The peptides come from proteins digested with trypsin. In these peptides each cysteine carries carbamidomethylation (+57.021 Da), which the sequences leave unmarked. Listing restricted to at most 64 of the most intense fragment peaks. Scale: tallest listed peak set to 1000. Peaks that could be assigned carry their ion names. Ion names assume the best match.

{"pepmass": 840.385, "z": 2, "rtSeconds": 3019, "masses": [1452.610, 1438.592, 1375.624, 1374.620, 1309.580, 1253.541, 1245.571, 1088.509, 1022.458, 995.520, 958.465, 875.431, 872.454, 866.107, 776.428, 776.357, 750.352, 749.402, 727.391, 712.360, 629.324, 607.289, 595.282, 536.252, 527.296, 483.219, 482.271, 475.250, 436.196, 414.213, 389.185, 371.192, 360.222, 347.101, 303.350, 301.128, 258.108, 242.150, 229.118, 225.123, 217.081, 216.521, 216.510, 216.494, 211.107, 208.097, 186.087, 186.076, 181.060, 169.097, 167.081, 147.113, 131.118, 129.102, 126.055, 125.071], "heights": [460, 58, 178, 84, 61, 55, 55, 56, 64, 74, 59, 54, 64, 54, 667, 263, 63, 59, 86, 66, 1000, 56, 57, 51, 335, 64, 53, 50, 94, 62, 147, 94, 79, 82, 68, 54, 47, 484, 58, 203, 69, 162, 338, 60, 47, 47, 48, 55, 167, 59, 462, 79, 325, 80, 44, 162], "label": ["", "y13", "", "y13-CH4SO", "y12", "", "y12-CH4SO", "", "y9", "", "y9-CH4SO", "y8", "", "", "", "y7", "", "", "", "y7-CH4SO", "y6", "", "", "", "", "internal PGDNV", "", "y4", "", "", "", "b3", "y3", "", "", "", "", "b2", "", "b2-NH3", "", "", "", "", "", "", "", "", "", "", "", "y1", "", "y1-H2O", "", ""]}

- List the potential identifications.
  LQEGTEM[Oxidation]VM[Oxidation]PGDNVK - very high, 99%

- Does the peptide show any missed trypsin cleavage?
  Missed sites: 0.

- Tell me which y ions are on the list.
  y1, y3, y4, y6, y7, y8, y9, y12 and y13.

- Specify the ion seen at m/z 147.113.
  The ion at m/z 147.113 is y1, corresponding to the last residue (K), charge 1+.

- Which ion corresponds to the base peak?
  The peak at m/z 629.324 is the ion y6, which here means the last 6 residues (PGDNVK), charge 1+.